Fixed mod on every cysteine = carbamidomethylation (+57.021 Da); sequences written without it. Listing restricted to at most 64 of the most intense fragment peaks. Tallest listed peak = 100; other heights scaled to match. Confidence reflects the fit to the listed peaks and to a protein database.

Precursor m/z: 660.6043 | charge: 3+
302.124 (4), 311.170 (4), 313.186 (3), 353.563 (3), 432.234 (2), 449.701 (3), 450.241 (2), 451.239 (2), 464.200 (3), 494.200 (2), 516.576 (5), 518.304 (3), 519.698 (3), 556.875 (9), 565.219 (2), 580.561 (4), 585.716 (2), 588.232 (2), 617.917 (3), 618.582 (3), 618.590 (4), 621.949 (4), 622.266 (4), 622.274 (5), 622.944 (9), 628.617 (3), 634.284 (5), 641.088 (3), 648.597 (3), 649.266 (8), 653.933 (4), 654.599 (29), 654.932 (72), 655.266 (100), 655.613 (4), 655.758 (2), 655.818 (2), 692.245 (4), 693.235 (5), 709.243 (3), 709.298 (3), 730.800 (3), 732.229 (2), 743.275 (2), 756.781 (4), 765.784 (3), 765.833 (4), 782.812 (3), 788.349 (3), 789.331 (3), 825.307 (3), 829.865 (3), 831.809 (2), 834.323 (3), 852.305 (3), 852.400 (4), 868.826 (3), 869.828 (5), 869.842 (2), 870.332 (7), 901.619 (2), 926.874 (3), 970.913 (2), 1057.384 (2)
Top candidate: QLAHIY[+79.9663]HY[+79.9663]Y[+79.9663]IHGPK, toss-up
Observed mass: 1978.791 Da
Fragment ions:
302.124 4 unassigned
311.170 4 unassigned
313.186 3 b3
353.563 3 unassigned
432.234 2 b4-H2O
449.701 3 unassigned
450.241 2 b4
451.239 2 unassigned
464.200 3 unassigned
494.200 2 unassigned
516.576 5 unassigned
518.304 3 unassigned
519.698 3 unassigned
556.875 9 unassigned
565.219 2 internal AHIY[+79.9663]
580.561 4 unassigned
585.716 2 unassigned
588.232 2 unassigned
617.917 3 y13^3
618.582 3 unassigned
618.590 4 unassigned
621.949 4 unassigned
622.266 4 unassigned
622.274 5 unassigned
622.944 9 unassigned
628.617 3 unassigned
634.284 5 unassigned
641.088 3 unassigned
648.597 3 unassigned
649.266 8 unassigned
653.933 4 unassigned
654.599 29 prec-H2O^3
654.932 72 prec-NH3^3
655.266 100 prec-NH3^3+i
655.613 4 unassigned
655.758 2 unassigned
655.818 2 unassigned
692.245 4 unassigned
693.235 5 unassigned
709.243 3 y9^2
709.298 3 unassigned
730.800 3 unassigned
732.229 2 unassigned
743.275 2 unassigned
756.781 4 unassigned
765.784 3 y10^2
765.833 4 unassigned
782.812 3 unassigned
788.349 3 b6-H2O
789.331 3 b6-NH3
825.307 3 unassigned
829.865 3 unassigned
831.809 2 b11-NH3^2
834.323 3 y11^2
852.305 3 unassigned
852.400 4 unassigned
868.826 3 b12^2
869.828 5 y12^2
869.842 2 unassigned
870.332 7 y12^2+i
901.619 2 unassigned
926.874 3 unassigned
970.913 2 unassigned
1057.384 2 unassigned

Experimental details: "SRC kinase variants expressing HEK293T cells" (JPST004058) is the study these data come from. The sample was obtained from Homo sapiens. Sample details: strain: HEK293T; material: cell lysate; extract: TiO2 phosphopeptide enrichment. Digestion enzyme: trypsin.